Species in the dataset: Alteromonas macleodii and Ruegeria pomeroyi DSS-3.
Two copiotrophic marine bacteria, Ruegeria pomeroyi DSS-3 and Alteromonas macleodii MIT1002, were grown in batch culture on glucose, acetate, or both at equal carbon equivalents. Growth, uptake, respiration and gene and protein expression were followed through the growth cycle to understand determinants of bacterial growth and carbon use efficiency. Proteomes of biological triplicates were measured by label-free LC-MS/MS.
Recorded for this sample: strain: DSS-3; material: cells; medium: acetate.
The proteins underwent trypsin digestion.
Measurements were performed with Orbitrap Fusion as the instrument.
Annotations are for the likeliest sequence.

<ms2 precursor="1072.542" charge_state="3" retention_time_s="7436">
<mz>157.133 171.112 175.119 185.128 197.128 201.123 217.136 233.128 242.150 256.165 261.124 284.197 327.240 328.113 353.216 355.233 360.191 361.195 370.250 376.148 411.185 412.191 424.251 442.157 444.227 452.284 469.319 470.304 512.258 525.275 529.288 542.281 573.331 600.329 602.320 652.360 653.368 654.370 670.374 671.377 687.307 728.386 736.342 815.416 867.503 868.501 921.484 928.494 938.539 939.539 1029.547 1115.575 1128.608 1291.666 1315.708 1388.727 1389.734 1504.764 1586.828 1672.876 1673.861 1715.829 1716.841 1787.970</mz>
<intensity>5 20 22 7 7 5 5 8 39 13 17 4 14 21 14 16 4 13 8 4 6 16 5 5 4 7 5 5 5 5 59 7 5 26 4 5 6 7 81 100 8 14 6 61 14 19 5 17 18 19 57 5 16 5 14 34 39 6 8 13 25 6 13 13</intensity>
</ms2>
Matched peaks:
157.13 → a2
175.12 → y1
185.13 → b2
284.20 → b3
328.11 → internal PDD
353.22 → b4-H2O
360.19 → internal PYV
361.20 → y2
376.15 → internal DPY
442.16 → internal NPDD
452.28 → b5-H2O
470.30 → b5
512.26 → y4-NH3
529.29 → y4
600.33 → y5
728.39 → y6
815.42 → y7
928.49 → y8
1029.55 → y9
1128.61 → y10
1291.67 → y11
1388.73 → y12
1389.73 → y12 iso1
1715.83 → y15
Sequence: LAVSVVNSTLMAAENPDDPYVTISQAPAWR
Confidence: more likely than not
Not ruled out: LAVSVVNSTLMAAQNPDDPYVTISQAPAWR with an M+1 precursor [less likely]
Another sequence also explains some of the peaks.